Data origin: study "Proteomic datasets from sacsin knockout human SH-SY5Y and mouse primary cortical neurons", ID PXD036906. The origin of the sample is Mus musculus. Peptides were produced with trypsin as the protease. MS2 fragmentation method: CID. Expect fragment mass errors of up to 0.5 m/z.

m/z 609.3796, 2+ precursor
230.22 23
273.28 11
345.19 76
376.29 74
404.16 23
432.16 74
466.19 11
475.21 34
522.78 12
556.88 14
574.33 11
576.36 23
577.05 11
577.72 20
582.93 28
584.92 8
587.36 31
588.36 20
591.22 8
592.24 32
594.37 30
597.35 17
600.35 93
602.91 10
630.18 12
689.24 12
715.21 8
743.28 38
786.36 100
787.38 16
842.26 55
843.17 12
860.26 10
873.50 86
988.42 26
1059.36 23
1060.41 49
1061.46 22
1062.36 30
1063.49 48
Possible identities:
  (tmt)-DSPTLVK(tmt)	0.99
PTMs: a TMT 6/10/11-plex tag on the N-terminus and a TMT 6/10/11-plex tag on K7
Chemical formula: C49[13C]8H98N10[15N]2O16
Mass error: +1.1 ppm
Explained intensity: 57%
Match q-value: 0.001
Organism: Mus musculus
Order not fixed by the main ion series: none
Annotation: 376.29 -> y(1), 475.21 -> y(2), 689.24 -> y(4), 786.36 -> y(5), 873.50 -> y(6), 345.19 -> b(1), 432.16 -> b(2), 630.18 -> b(4), 743.28 -> b(5), 842.26 -> b(6), 404.16 -> a(2), 600.35 -> p-18^2+, 787.38 -> y(5) M+1, 843.17 -> b(6) M+1